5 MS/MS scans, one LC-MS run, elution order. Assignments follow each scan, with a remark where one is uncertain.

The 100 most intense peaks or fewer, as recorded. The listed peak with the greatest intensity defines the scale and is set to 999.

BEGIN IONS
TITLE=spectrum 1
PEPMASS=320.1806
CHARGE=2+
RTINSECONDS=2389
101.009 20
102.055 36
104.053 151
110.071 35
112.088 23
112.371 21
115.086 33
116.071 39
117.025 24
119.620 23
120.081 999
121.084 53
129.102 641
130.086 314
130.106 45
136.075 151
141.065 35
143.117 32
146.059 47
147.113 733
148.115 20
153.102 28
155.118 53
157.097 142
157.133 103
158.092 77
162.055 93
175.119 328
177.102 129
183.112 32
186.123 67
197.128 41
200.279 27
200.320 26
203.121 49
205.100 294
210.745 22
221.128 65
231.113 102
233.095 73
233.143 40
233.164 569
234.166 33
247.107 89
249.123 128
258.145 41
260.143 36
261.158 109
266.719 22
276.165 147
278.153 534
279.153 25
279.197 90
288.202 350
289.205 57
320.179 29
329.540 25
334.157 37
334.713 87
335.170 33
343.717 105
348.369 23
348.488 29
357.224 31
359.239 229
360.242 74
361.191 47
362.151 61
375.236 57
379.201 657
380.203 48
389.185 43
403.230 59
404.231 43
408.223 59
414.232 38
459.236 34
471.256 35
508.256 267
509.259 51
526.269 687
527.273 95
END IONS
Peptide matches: no confident match

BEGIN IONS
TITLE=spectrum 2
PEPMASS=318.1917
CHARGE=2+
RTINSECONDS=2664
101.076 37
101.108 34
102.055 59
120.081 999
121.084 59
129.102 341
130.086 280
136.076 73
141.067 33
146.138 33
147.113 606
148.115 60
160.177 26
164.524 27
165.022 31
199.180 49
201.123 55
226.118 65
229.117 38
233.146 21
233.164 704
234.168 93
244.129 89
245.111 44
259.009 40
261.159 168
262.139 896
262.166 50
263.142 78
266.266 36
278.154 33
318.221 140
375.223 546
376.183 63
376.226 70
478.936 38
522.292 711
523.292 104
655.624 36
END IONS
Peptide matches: none found

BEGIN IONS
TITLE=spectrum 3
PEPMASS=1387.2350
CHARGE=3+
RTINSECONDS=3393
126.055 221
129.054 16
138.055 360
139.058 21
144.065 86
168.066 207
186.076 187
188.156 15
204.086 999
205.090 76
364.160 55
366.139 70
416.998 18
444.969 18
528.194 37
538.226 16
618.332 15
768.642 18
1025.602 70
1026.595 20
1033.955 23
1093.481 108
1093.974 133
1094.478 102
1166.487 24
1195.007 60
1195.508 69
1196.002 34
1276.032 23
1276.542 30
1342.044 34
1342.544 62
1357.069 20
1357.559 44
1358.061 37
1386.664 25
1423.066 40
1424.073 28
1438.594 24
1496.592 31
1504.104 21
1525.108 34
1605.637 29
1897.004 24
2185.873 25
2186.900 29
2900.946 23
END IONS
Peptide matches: not identified

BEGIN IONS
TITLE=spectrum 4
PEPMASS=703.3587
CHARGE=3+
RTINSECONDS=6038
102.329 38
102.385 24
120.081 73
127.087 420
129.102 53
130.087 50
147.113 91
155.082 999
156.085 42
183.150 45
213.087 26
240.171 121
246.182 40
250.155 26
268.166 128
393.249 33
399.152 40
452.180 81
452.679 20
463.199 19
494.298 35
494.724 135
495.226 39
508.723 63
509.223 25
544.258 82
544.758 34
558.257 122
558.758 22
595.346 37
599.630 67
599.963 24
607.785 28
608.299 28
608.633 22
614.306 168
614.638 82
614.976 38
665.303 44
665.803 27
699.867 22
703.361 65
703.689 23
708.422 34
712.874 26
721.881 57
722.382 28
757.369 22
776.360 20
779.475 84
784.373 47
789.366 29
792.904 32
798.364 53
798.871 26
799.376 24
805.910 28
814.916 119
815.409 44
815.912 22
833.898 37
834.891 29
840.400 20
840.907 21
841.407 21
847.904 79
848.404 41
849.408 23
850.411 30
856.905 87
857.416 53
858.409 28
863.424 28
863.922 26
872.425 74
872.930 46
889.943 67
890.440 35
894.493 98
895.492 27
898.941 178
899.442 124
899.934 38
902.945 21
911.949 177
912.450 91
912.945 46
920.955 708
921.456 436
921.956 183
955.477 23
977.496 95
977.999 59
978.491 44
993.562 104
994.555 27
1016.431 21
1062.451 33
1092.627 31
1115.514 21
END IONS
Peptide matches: unknown

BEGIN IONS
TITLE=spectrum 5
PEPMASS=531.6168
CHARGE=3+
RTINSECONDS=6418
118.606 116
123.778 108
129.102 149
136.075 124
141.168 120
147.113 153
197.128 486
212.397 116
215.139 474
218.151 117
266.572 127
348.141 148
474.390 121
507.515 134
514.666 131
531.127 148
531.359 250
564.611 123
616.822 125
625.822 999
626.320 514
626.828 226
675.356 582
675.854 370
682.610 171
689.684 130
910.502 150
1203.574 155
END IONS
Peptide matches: unassigned

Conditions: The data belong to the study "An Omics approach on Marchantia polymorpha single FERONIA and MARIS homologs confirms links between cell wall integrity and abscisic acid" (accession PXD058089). The sample was prepared from Marchantia polymorpha. The sample: run type: fraction series; material: thallus with rhizoids; pooled conditions: Tak-1, Tak-2, Mpfer-1, Mpmri-1; extract: strong cation exchange fractionation; fraction: SCX fraction 8. Digestion enzyme: trypsin. Mass spectrometer: Q Exactive Plus. Fragmentation method: HCD.